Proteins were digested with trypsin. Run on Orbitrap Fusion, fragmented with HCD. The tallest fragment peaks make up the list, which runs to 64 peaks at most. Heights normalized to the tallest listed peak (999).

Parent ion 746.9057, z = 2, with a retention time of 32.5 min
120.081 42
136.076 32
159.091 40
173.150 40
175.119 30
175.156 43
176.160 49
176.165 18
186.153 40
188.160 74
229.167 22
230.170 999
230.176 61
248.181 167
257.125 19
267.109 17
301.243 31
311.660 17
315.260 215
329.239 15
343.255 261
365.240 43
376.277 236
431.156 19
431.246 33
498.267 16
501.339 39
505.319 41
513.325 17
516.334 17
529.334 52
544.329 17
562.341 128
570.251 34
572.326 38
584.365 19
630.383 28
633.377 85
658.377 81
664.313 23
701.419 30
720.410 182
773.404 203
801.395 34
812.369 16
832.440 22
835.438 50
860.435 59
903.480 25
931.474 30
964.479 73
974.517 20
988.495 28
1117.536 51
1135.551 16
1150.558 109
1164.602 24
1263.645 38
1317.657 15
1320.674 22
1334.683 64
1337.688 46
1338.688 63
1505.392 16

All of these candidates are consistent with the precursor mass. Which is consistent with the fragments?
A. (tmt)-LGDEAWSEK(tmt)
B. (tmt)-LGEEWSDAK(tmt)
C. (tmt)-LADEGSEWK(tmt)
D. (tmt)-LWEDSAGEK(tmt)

D, which is (tmt)-LWEDSAGEK(tmt).

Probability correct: 99%
Peak assignments: 230.170 cleaved tag; 343.255 b1; 376.277 y1; 315.260 a1; 773.404 b4; 720.410 y5; 562.341 y3; 1150.558 y8; 633.377 y4; 658.377 b3; 964.479 y7; 860.435 b5; 529.334 b2; 1117.536 b8; 835.438 y6; 505.319 y2; 159.091 imm(W); 501.339 a2; 931.474 b6; 988.495 b7; 630.383 a3; 903.480 a6; 832.440 a5; 431.156 int(WED); 544.329 y3-H2O